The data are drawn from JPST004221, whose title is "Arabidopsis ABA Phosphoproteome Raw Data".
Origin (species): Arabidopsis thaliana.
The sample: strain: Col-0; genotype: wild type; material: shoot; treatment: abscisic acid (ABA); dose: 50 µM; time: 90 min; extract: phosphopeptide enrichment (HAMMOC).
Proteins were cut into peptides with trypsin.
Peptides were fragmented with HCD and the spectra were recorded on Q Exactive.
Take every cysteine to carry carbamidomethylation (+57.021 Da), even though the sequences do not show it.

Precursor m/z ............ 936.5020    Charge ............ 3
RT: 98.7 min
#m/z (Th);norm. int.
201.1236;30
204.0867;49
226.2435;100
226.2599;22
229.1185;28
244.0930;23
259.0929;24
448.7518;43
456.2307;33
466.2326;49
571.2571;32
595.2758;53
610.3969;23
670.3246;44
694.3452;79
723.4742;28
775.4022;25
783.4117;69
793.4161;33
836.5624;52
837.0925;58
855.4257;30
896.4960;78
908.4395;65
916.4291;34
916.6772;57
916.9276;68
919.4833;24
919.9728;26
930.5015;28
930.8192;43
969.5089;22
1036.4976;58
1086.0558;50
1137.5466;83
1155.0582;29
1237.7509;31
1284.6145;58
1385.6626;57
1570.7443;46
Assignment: AIKPTVLIGTSGVGQTFTQDVVETM(ox)AK
ID confidence: very high
Formula: C123H207N31O41S; Mass error: +2.0 ppm; Bonds covered: 13 of 26
Assigned peaks: 201.1236 y2-17, 229.1185 VE internal, 244.0930 QD internal, 466.2326 y4, 595.2758 y5, 610.3969 b6, 694.3452 y6, 723.4742 b7, 775.4022 y7-18, 793.4161 y7, 836.5624 b8, 908.4395 y8, 930.5015 parent-18^3+, 930.8192 parent-17^3+, 1036.4976 y9, 1137.5466 y10, 1237.7509 b13, 1284.6145 y11, 1385.6626 y12, 1570.7443 y14